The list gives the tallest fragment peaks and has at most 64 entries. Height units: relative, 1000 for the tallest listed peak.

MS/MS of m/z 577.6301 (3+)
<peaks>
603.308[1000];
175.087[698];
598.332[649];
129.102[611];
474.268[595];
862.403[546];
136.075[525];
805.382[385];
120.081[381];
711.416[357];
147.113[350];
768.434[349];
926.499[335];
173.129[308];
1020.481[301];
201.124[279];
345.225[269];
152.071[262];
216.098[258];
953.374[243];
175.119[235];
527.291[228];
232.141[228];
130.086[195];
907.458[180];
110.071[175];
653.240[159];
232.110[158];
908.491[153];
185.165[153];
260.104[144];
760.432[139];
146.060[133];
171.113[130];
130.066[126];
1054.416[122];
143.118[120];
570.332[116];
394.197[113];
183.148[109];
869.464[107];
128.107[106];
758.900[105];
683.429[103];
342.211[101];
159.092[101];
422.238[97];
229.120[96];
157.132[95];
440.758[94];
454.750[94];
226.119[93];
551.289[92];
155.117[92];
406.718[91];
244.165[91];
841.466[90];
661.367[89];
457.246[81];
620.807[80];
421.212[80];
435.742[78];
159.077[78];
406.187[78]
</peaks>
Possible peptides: {"QRLEALGTGW[+15.9949]EELGR": 0.90}
PTMs: oxidation on W10
Error: -3.6 ppm
Bonds covered: 11 of 14
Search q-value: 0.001
Precursor neutral mass: 1729.868 Da
Order taken from the database: Q1-E4
What each peak is: 143.118 internal LG-CO, 159.077 internal GT, 159.092 Imm-W, 171.113 internal LG, 175.119 y1, 216.098 internal GTG, 229.120 y4-NH3 2+, 232.141 y2, 260.104 internal GW[+15.9949], 345.225 y3, 394.197 y6-H2O 2+, 454.750 b9-H2O 2+, 457.246 y4-NH3, 474.268 y4, 527.291 b4, 570.332 a5, 598.332 b5, 603.308 y5, 620.807 b11-NH3 2+, 711.416 b6, 768.434 b7, 805.382 y6, 862.403 y7, 908.491 b9-H2O, 926.499 b9, 1020.481 y9

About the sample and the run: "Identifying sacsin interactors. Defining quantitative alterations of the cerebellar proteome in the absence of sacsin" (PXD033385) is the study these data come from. Species in the dataset: Homo sapiens and Mus musculus. The sample: strain: C57BL/6; material: cerebellum; genotype: wild type; extract: whole tissue lysate (8 M urea); method: Orbitrap Exploris 480. Peptides were generated by digestion with trypsin. These are HCD spectra.